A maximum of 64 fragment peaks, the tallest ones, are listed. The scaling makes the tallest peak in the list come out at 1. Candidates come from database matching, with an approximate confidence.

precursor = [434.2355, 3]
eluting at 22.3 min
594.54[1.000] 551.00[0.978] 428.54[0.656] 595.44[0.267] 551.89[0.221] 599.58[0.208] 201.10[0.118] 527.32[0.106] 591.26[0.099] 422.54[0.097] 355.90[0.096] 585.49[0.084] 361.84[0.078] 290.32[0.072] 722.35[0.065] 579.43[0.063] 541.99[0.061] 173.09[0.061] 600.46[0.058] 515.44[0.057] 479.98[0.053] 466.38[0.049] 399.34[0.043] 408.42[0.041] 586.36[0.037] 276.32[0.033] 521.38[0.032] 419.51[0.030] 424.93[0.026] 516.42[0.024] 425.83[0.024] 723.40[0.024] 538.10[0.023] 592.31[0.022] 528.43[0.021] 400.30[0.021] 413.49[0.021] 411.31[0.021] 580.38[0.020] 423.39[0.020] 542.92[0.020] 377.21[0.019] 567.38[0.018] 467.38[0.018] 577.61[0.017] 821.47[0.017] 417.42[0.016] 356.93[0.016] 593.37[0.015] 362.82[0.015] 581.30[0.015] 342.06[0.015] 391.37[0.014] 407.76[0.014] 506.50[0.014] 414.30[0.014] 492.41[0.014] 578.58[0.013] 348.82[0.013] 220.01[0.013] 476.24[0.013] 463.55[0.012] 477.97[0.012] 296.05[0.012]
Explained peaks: {"a2": 173.09, "b2": 201.10, "y7++": 411.31, "prec-H2O+++": 428.54, "y9++": 515.44, "b10++": 521.38, "y10++": 551.00, "y11-H2O++": 585.49, "y11++": 594.54}
ID: LSAAHSEIMTLK
Probability: 99%
Could also be: none in contention
Molecular formula: C56H97N15O18S
Mass error: -0.8 ppm
Bonds covered: 5 of 11
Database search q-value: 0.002
Measured neutral mass: 1299.685 Da

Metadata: The sample under study is from Eubacterium limosum. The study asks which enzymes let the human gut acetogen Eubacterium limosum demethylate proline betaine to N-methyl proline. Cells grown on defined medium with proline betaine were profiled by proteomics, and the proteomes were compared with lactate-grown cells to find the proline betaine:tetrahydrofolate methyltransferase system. Proteins were cut into peptides with trypsin. Measured on Orbitrap Fusion. Fragment masses are of low resolution, good to about 0.5 m/z.